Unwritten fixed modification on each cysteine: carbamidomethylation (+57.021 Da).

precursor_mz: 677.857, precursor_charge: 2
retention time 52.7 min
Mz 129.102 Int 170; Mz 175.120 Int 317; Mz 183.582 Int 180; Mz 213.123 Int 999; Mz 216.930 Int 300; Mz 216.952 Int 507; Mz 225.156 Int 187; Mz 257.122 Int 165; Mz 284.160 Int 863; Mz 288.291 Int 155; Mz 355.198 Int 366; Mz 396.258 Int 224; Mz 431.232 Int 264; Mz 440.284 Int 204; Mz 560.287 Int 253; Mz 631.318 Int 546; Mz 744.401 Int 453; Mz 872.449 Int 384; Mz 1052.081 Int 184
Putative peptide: [Formyl]-ALAAQQLAEQQR
Confidence: 0.90
Mods: formylation on the N-terminus | Elemental formula: C56H95N19O20 | Calculated monoisotopic mass: 1353.7001 Da | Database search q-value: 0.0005 | Protein: 40S ribosomal protein S3 (RPS3, A0A229WLI5) | Position in protein: 234-245 | Organism: Aspergillus fumigatus | Observed mass: 1353.699 Da
Assigned peaks:
mz,ion
213.123,b_2
284.160,b_3
631.318,y_5
744.401,y_6
872.449,y_7
355.198,b_4
175.120,y_1
431.232,y_3
560.287,y_4
257.122,int(QQ)

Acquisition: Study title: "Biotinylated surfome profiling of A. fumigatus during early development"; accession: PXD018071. The sample was taken from Aspergillus fumigatus CEA10. The digesting enzyme was trypsin. Acquired on Q Exactive HF.